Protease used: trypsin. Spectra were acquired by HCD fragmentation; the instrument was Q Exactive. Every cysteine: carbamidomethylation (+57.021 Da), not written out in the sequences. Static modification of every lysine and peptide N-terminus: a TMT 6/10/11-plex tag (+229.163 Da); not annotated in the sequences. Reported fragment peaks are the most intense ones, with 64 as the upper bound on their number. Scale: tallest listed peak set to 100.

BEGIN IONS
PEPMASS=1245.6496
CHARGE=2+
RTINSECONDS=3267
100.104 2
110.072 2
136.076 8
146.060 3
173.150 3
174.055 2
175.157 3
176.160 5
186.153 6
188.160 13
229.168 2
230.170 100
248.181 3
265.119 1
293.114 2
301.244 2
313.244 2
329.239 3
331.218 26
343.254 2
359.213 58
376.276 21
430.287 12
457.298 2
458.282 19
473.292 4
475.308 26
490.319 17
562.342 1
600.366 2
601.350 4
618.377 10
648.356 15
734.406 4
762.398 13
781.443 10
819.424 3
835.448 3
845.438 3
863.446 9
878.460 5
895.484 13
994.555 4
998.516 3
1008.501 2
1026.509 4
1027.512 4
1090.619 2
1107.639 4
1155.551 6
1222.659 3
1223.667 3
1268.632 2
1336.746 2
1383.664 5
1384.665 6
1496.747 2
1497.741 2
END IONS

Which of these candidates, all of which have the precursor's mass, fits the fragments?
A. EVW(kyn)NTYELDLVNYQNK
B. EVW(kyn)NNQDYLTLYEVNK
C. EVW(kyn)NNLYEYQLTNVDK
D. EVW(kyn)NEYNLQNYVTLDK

Choice A, EVW(kyn)NTYELDLVNYQNK. Matching the b and y ions to the spectrum gives 18 for A, 7 for B, 5 for C and 5 for D.

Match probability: 90%
Fragment annotation:
| m/z | ion |
|---|---|
| 230.170 | cleaved tag |
| 359.213 | b1 |
| 331.218 | a1 |
| 376.276 | y1 |
| 458.282 | b2 |
| 490.319 | y2 |
| 648.356 | b3 |
| 895.484 | y5 |
| 762.398 | b4 |
| 430.287 | a2 |
| 618.377 | y3 |
| 781.443 | y4 |
| 863.446 | b5 |
| 136.076 | immonium Y |
| 1384.665 | b9 iso1 |
| 1155.551 | b7 |
| 1383.664 | b9 |
| 878.460 | y5-NH3 |
| 473.292 | y2-NH3 |
| 1107.639 | y7 |
| 601.350 | y3-NH3 |
| 734.406 | a4 |
| 994.555 | y6 |
| 1027.512 | b6 iso1 |
| 1026.509 | b6 |
| 845.438 | b5-H2O |
| 835.448 | a5 |
| 1223.667 | y8 iso1 |
| 1222.659 | y8 |
| 998.516 | a6 |
| 1268.632 | b8 |
| 600.366 | y3-H2O |
| 293.114 | internal YE |
| 1008.501 | b6-H2O |
| 1497.741 | b10 iso1 |
| 1090.619 | y7-NH3 |
| 1496.747 | b10 |
| 265.119 | internal TY |